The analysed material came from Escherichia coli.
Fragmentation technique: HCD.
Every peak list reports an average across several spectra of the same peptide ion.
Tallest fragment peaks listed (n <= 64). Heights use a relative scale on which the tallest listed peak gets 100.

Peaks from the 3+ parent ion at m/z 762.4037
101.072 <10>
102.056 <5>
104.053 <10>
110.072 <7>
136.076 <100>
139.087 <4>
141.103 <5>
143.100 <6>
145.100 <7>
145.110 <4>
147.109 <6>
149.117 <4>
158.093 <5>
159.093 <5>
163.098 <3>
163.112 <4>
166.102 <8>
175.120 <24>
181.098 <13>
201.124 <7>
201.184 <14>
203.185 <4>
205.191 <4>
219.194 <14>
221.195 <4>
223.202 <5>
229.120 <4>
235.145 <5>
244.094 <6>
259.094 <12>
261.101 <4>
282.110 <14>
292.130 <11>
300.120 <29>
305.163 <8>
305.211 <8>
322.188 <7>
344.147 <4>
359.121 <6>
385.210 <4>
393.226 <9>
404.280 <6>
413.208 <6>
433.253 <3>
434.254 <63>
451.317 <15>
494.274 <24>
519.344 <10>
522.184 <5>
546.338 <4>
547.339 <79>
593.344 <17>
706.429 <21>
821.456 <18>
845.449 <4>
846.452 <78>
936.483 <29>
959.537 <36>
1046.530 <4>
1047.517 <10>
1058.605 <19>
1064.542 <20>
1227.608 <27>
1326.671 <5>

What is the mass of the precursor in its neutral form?
It is 2284.189 Da, since (m/z − 1.00728) × 3 gives that value.

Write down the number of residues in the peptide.
17 amino acid residues.

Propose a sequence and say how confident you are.
- [iTRAQ8plex]-EIPSDIVYQDDLVTAFR, almost certain

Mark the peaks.
101.07	imm Q
102.06	imm E
136.08	imm Y
158.09	y1-NH3
175.12	y1
201.12	internal VT
229.12	internal DI
244.09	internal QD
282.11	internal PSD-H2O
292.13	internal YQ
300.12	internal PSD
305.16	y2-NH3
305.21	whole tag
322.19	y2
344.15	internal DDL
359.12	internal QDD
393.23	y3
413.21	internal IPSD
434.25	b1
494.27	y4
519.34	a2
522.18	internal YQDD
547.34	b2
593.34	y5
706.43	y6
821.46	y7
846.45	b5
936.48	y8
959.54	b6
1046.53	y9-H2O
1047.52	y9-NH3
1058.61	b7
1064.54	y9
1227.61	y10
1326.67	y11

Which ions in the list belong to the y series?
y1, y2, y3, y4, y5, y6, y7, y8, y9, y10 and y11.

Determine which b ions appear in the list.
b1, b2, b5, b6 and b7.

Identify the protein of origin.
Purine nucleoside phosphoramidase (hinT, P0ACE7), residues 14 to 30.

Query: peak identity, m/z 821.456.
The ion at m/z 821.456 is y7, corresponding to the last 7 residues (DLVTAFR), charge 1+.